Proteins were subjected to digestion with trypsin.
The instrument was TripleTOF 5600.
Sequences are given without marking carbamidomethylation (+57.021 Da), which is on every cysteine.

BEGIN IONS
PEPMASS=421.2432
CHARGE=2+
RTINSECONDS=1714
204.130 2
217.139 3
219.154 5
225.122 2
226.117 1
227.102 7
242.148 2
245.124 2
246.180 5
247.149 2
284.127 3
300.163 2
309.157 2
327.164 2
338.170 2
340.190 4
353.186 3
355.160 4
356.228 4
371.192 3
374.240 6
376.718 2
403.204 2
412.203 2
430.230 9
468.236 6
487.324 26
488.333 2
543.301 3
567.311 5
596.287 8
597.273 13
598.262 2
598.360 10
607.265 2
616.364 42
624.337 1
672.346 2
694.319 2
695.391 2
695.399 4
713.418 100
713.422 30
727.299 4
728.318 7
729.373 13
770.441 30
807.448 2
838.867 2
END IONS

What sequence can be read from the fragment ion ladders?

The precursor m/z of 421.2432 at charge 2+ translates to a neutral mass of 840.472 Da.

The y series is read from the C-terminus and starts from water plus a proton (19.018):
y2 246.180: +227.162 = a gap that could be K + V
y3 374.240: +128.060 = Q
y4 487.324: +113.084 = L/I
y5 616.364: +129.040 = E
y6 713.418: +97.054 = P
y7 770.441: +57.023 = G
Gap from the last y ion to MH+: 71.04 = A

b ions, from the N-terminus, starting at a proton (1.007):
b 226.117: +225.110 = a gap that could be P + Q
b 355.160: +129.043 = E

These singly charged ions give only part of the sequence: AGPELQ[227.162]. L stands for leucine or isoleucine, which have the same mass.

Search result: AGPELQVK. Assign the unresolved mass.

The gap of 227.162 is VK, calculated 227.163.
Peptide mass: 840.471 Da (calculated).

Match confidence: near certain
Interpreted peaks: 226.12 -> b3, 227.10 -> internal-PE, 242.15 -> internal-LQ, 246.18 -> y2, 327.16 -> a4, 355.16 -> b4, 356.23 -> y3-H2O, 371.19 -> internal-ELQ, 374.24 -> y3, 376.72 -> y7-H2O²⁺, 487.32 -> y4, 567.31 -> internal-PELQV, 598.36 -> y5-H2O, 616.36 -> y5, 695.40 -> y6-H2O, 713.42 -> y6, 770.44 -> y7